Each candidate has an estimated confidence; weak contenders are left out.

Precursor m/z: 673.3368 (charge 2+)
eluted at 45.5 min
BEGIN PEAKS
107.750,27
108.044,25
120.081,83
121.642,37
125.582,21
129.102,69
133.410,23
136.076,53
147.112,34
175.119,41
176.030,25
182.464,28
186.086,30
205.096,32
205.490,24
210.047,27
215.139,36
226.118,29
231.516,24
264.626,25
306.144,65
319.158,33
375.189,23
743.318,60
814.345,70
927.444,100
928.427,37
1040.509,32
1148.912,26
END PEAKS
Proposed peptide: FGTILASSSYDGK (confidence 99%)
Formula: C60H92N14O21
Calculated mass: 1344.6561 Da
Explained intensity: 59%
From protein: Protein transport protein SEC13 (ASPBRDRAFT_196966, A0A1L9UIG1)
Organism: Aspergillus brasiliensis
Stretches of unproven order: F1-G2, S7-Y10, D11-G12
Ions assigned:
BEGIN PEAKS
107.750,27 ?
108.044,25 ?
120.081,83 imm. F
121.642,37 ?
125.582,21 ?
129.102,69 y(1)-H2O
133.410,23 ?
136.076,53 imm. Y
147.112,34 y(1)
175.119,41 ?
176.030,25 ?
182.464,28 ?
186.086,30 ?
205.096,32 b(2)
205.490,24 ?
210.047,27 ?
215.139,36 internal TI
226.118,29 ?
231.516,24 ?
264.626,25 ?
306.144,65 b(3)
319.158,33 y(3)
375.189,23 ?
743.318,60 y(7)
814.345,70 y(8)
927.444,100 y(9)
928.427,37 ?
1040.509,32 y(10)
1148.912,26 ?
END PEAKS

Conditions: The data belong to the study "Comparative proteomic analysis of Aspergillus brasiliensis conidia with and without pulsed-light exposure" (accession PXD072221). Origin (species): Aspergillus brasiliensis CBS 101740. Digestion enzyme: trypsin. Measured on Q Exactive HF.